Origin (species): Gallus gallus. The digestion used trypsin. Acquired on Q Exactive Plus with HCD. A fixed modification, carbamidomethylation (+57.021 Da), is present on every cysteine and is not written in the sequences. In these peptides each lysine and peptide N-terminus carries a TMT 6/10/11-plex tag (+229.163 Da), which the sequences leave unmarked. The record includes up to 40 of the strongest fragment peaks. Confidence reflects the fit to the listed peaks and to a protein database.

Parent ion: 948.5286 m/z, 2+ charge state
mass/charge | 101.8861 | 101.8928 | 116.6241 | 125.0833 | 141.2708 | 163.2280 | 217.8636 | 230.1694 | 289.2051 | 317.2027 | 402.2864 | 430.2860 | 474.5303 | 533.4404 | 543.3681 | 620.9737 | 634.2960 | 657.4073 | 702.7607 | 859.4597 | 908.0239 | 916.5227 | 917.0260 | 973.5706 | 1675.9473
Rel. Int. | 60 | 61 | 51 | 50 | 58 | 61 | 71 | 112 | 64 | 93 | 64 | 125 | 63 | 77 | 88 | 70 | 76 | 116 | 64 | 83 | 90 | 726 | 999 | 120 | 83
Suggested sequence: SLLNSDVGFVTM[Oxidation]VLR - high
Modifications: oxidation on M12 | Formula: C81[13C]4H143N20[15N]O25S | Calculated mass: 1895.0389 Da | Precursor mass error: +2.0 ppm | Intensity explained: 70% | Cleavages seen: 5 of 14 | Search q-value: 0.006 | Species: Gallus gallus | Stretches of unproven order: S5-D6, V7-R15
Peak annotations:
whole tag: 230.1694
a1: 289.2051
b1: 317.2027
a2: 402.2864
b2: 430.2860
b3: 543.3681
b4: 657.4073
b6: 859.4597
precursor-CH4SO^2: 916.5227
precursor-CH4SO^2 M+1: 917.0260